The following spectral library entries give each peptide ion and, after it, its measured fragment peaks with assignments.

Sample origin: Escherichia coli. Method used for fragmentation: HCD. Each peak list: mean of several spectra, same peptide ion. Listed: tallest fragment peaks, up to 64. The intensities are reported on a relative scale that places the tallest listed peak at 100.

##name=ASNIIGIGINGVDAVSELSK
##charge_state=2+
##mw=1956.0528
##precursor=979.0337
- 120.081;10%
- 129.102;16% (y1-18)
- 136.076;14%
- 147.113;9% (y1)
- 169.097;7%
- 175.119;16%
- 185.128;14%
- 200.139;18%
- 201.124;8% (internal LS)
- 202.082;8% (internal SN)
- 234.145;16% (y2)
- 255.109;17% (b3-18)
- 273.119;85% (b3)
- 282.181;9%
- 302.573;16%
- 315.166;11% (internal SNI)
- 322.187;13%
- 341.181;20%
- 343.161;9% (internal GVDA)
- 347.229;11% (y3)
- 358.208;69% (a4)
- 386.203;85% (b4)
- 390.209;6%
- 405.176;12%
- 426.198;9%
- 428.250;7% (internal SNII)
- 432.260;8%
- 443.225;14%
- 454.266;16%
- 471.292;9% (a5)
- 476.214;18%
- 476.271;8% (y4)
- 482.260;6% (b5-17)
- 499.286;11% (b5)
- 503.295;6%
- 511.288;16%
- 521.273;10%
- 528.313;10% (a6)
- 538.297;8% (b6-18)
- 539.283;20% (b6-17)
- 547.252;16%
- 556.310;23% (b6)
- 563.303;46% (y5)
- 624.372;7%
- 652.366;8% (b7-17)
- 662.370;14% (y6)
- 669.396;11% (b7)
- 733.411;28% (y7)
- 793.415;10%
- 848.434;27% (y8)
- 936.508;8% (b10-17)
- 947.504;7% (y9)
- 961.476;7%
- 1004.524;25% (y10)
- 1101.542;8% (y11-17)
- 1118.566;37% (y11)
- 1231.650;15% (y12)
- 1271.656;6% (y13-17)
- 1279.553;7%
- 1288.672;100% (y13)
- 1388.688;7%
- 1401.760;14% (y14)
- 1458.778;71% (y15)
- 1571.865;25% (y16)
Estimated probability: 99%

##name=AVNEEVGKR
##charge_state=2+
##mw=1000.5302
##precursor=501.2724
- 101.072;4%
- 102.056;5% (imm. E)
- 110.072;49%
- 112.088;6% (imm. R-17)
- 129.103;18%
- 130.087;5%
- 136.076;22%
- 138.067;4%
- 143.118;99% (a2)
- 147.113;8%
- 155.093;15%
- 171.113;30% (b2)
- 175.120;39% (y1)
- 193.098;30%
- 214.119;4% (internal VN)
- 215.822;8%
- 216.098;6% (internal NE-28)
- 221.093;6%
- 226.083;5% (internal NE-18)
- 244.094;11% (internal NE)
- 248.161;6%
- 249.099;15%
- 258.146;8%
- 266.125;16%
- 275.172;5%
- 276.156;4%
- 285.157;8% (b3)
- 287.590;5%
- 299.063;10%
- 324.614;5%
- 337.603;9%
- 338.183;5%
- 342.614;6%
- 350.194;5% (y6-18(2+))
- 351.619;25%
- 360.199;4%
- 360.236;19% (y3)
- 373.137;7% (internal NEE)
- 398.211;6%
- 407.707;7% (y7-17(2+))
- 415.689;17%
- 416.221;24% (y7(2+))
- 420.246;6%
- 424.165;4%
- 424.208;6%
- 459.305;25% (y4)
- 461.248;12%
- 465.755;8% (y8(2+))
- 466.250;5% (y8(2+)+i)
- 484.224;13%
- 503.257;6%
- 535.274;7%
- 569.250;5%
- 588.348;33% (y5)
- 590.289;7%
- 699.382;5% (y6-18)
- 717.391;29% (y6)
- 737.360;29%
- 782.338;21%
- 814.408;22% (y7-17)
- 831.434;100% (y7)
- 847.409;6%
- 848.393;6%
- 865.418;21%
Estimated probability: 99%

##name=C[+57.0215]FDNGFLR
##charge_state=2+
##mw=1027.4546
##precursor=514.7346
- 72.082;42%
- 74.061;10%
- 84.046;11%
- 84.082;11%
- 86.098;100% (imm. L/I)
- 87.057;6% (imm. N)
- 98.061;4%
- 98.098;4%
- 101.072;7%
- 102.056;13%
- 110.073;12%
- 116.072;13%
- 120.082;45% (imm. F)
- 129.067;8%
- 129.103;14%
- 130.066;4%
- 130.087;5%
- 133.044;26% (a1)
- 136.077;25%
- 143.083;8%
- 143.119;19%
- 147.114;5%
- 158.094;4% (y1-17)
- 159.093;14%
- 161.093;8%
- 167.095;5%
- 175.120;32% (y1)
- 183.114;4%
- 187.072;5%
- 187.145;5%
- 189.087;5%
- 189.104;6%
- 199.182;4%
- 207.114;10%
- 212.105;5%
- 217.100;5%
- 233.167;5%
- 235.088;5%
- 235.111;10%
- 263.084;17%
- 267.118;6%
- 271.178;4% (y2-17)
- 280.113;60% (a2)
- 288.205;12% (y2)
- 308.108;6% (b2)
- 401.290;7%
- 423.135;5% (b3)
- 426.202;6%
- 435.274;4% (y3)
- 486.297;4%
- 487.301;5%
- 492.296;13% (y4)
- 540.268;6%
- 557.381;27%
- 589.314;4% (y5-17)
- 606.339;25% (y5)
- 656.448;6%
- 697.439;6%
- 704.342;8% (y6-17)
- 710.371;4%
- 721.367;48% (y6)
- 732.343;4%
- 770.493;5%
- 868.435;12% (y7)
Estimated probability: 99%